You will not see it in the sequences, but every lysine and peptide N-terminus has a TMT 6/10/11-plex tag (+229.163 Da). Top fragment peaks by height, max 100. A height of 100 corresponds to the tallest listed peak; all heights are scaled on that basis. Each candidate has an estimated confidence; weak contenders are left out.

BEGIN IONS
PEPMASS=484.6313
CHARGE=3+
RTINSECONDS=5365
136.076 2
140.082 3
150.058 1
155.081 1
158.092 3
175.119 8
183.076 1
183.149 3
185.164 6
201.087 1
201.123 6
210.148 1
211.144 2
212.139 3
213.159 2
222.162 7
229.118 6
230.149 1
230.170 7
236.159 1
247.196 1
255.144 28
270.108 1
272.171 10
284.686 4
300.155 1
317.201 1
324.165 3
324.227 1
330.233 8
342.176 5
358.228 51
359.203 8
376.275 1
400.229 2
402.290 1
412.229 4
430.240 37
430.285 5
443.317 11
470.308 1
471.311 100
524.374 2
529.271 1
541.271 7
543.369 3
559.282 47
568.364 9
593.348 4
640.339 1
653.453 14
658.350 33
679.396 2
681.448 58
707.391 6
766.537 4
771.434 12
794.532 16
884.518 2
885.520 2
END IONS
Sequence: QIPLLVEASPR
Posterior probability: 99%
Competing matches: -
Modifications: only the fixed ones
Formula: C63[13C]4H115N16[15N]O18
Theoretical neutral mass: 1450.8711 Da
Bonds covered: 10 of 10
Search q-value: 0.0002
Order not shown by the fragments: none
Identified fragments:
* 175.119 = y(1)
* 272.171 = y(2)
* 359.203 = y(3)
* 430.240 = y(4)
* 559.282 = y(5)
* 658.350 = y(6)
* 771.434 = y(7)
* 884.518 = y(8)
* 358.228 = b(1)
* 471.311 = b(2)
* 568.364 = b(3)
* 681.448 = b(4)
* 794.532 = b(5)
* 158.092 = y(1)-NH3
* 255.144 = y(2)-NH3
* 342.176 = y(3)-NH3
* 412.229 = y(4)-H2O
* 541.271 = y(5)-H2O
* 640.339 = y(6)-H2O
* 330.233 = a(1)
* 443.317 = a(2)
* 653.453 = a(4)
* 766.537 = a(5)
* 183.076 = int. EA-H2O
* 183.149 = int. IP-CO
* 185.164 = int. LV-CO
* 201.087 = int. EA
* 201.123 = int. VE-CO
* 211.144 = int. IP
* 213.159 = int. LV
* 229.118 = int. VE
* 300.155 = int. VEA
* 324.227 = int. IPL
* 230.170 = intact tag

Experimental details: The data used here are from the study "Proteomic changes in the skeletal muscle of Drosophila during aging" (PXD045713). Species of origin: Drosophila melanogaster. Sample details: run type: fraction series; strain: w1118; material: thorax (skeletal muscle), male; mixed conditions: age 1 week and 8 weeks; fraction: 2. Cleaved with trypsin. Fragment spectra were generated by HCD and measured on Orbitrap Fusion.